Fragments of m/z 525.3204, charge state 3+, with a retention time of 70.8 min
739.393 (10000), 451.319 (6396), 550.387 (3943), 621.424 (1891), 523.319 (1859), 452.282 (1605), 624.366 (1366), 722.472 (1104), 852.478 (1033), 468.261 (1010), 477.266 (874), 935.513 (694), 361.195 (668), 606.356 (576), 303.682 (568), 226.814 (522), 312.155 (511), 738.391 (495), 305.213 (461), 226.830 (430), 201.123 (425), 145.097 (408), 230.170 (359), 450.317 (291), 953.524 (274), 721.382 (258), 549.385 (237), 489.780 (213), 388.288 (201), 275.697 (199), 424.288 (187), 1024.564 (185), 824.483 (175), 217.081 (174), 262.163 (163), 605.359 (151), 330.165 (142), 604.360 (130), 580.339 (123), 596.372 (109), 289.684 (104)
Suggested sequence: [+304.2071]-FATDITAVK[+304.2071] [99%]
Modifications: a TMTpro tag on the N-terminus and a TMTpro tag on K9
Molecular formula: C60[13C]14H122N12[15N]4O20
Theoretical neutral mass: 1572.9372 Da
Backbone bonds with an ion: 8 of 8
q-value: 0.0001
From protein: Methyl-accepting chemotaxis protein (mcpA, Q6MJE7)
Organism: Bdellovibrio bacteriovorus
Residues whose order the peaks leave open: none
Ion assignments:
217.081 → internal TD
275.697 → y2++
305.213 → intact tag
312.155 → internal TDI-H2O
330.165 → internal TDI
424.288 → a1
451.319 → y1
452.282 → b1
523.319 → b2
550.387 → y2
596.372 → a3
606.356 → b3-H2O
621.424 → y3
624.366 → b3
721.382 → b4-H2O
722.472 → y4
739.393 → b4
824.483 → a5
852.478 → b5
935.513 → b6-H2O
953.524 → b6
1024.564 → b7

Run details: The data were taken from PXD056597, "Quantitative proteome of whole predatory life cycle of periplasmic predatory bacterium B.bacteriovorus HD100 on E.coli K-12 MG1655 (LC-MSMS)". Organism of origin: Bdellovibrio bacteriovorus HD100. The digesting enzyme was trypsin. Recorded on Orbitrap Fusion Lumos.